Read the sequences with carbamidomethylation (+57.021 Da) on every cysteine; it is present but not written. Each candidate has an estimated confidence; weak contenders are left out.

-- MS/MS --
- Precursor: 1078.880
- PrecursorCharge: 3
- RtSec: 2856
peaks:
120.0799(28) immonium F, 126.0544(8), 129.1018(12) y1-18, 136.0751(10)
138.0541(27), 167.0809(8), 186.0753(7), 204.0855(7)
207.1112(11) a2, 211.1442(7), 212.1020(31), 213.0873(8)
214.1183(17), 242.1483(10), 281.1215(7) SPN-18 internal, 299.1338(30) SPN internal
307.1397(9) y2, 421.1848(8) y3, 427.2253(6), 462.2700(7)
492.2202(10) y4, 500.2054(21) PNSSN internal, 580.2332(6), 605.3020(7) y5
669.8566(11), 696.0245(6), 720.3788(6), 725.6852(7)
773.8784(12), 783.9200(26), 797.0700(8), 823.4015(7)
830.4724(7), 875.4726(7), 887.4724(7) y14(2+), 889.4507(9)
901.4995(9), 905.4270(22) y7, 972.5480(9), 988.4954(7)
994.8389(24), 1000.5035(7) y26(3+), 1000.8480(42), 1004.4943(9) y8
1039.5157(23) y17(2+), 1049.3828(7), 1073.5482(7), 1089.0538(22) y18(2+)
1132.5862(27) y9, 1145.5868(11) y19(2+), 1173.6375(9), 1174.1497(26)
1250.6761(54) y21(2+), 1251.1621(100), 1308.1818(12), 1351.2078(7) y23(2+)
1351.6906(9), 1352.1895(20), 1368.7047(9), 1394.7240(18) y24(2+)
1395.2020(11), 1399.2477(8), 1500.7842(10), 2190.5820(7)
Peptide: FSPNSSNPIIVSCGWDKLVKVWNLANCK at M+1
How sure: toss-up
Close rivals: FSPNSSN[Deamidated]PIIVSCGWDKLVKVWNLANCK - long shot
Precursor neutral mass: 3233.618 Da (M+1 peak)

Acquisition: Material from Homo sapiens was analysed. Sample conditions: material: primary proximal tubular epithelial cells; method: SILAC spike-in (heavy reference), Q Exactive. Which fragmentation method? HCD.